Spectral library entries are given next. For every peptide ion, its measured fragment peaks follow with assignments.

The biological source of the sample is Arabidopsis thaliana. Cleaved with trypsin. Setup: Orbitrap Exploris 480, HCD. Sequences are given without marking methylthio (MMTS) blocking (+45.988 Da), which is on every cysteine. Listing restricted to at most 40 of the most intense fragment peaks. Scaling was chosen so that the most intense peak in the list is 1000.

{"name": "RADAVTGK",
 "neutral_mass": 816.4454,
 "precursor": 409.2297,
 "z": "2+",
 "moz": [129.103, 130.087, 141.103, 147.113, 157.109, 169.098, 186.124, 187.108, 204.135, 227.295, 234.146, 287.172, 298.662, 305.183, 307.666, 326.147, 343.173, 387.217, 397.184, 400.226, 400.719, 414.211, 475.289, 485.285, 496.254, 513.280, 542.306, 569.306, 570.297, 586.332, 596.317, 597.309, 614.327, 627.320, 643.355, 653.337, 654.327, 671.349, 688.374, 689.360],
 "i": [1000, 526, 62, 640, 46, 60, 284, 104, 930, 82, 57, 58, 186, 501, 47, 37, 436, 78, 50, 149, 134, 823, 64, 455, 57, 899, 40, 42, 201, 318, 241, 48, 462, 91, 182, 76, 60, 460, 90, 275],
 "annotation": ["y1-H2O", "y1-NH3", "", "y1", "", "", "y2-H2O", "y2-NH3", "y2", "", "", "y3-H2O", "b6-H2O++", "y3", "b6++", "b3-NH3", "b3", "", "b4-NH3", "p-H2O++", "p-NH3++", "b4", "y5", "a5", "b5-NH3", "b5", "", "", "", "a6", "b6-H2O", "", "b6", "", "a7", "b7-H2O", "b7-NH3", "b7", "", ""]}
Estimated probability: 0.99

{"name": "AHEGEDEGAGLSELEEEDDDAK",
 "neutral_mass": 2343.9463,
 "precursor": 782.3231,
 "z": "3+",
 "moz": [129.103, 143.118, 147.113, 199.072, 209.104, 215.140, 217.083, 218.151, 227.293, 240.135, 243.135, 330.166, 333.178, 338.147, 448.205, 448.672, 477.185, 524.211, 563.232, 577.244, 639.238, 692.275, 768.281, 803.307, 821.318, 825.303, 896.340, 932.350, 935.352, 950.361, 953.362, 1038.451, 1063.447, 1066.448, 1135.470, 1174.474, 1192.488, 1264.510, 1279.520, 1282.523],
 "i": [74, 104, 105, 72, 167, 94, 214, 177, 117, 95, 126, 73, 134, 98, 173, 83, 127, 71, 234, 80, 131, 268, 152, 113, 517, 257, 316, 185, 88, 721, 1000, 83, 456, 253, 118, 82, 184, 92, 400, 240],
 "annotation": ["y1-H2O", "", "y1", "internal SE-H2O", "b2", "internal EL-CO", "internal SE", "y2", "", "", "internal EL", "internal LSE", "y3", "b3", "y4", "b9++", "b10++", "b5", "y5", "b12++", "b6", "y6", "b7", "y7-H2O", "y7", "b8", "b9", "y8-H2O", "b10-H2O", "y8", "b10", "a11", "y9", "b11", "b12-H2O", "y10-H2O", "y10", "b13-H2O", "y11", "b13"]}
Estimated probability: 0.99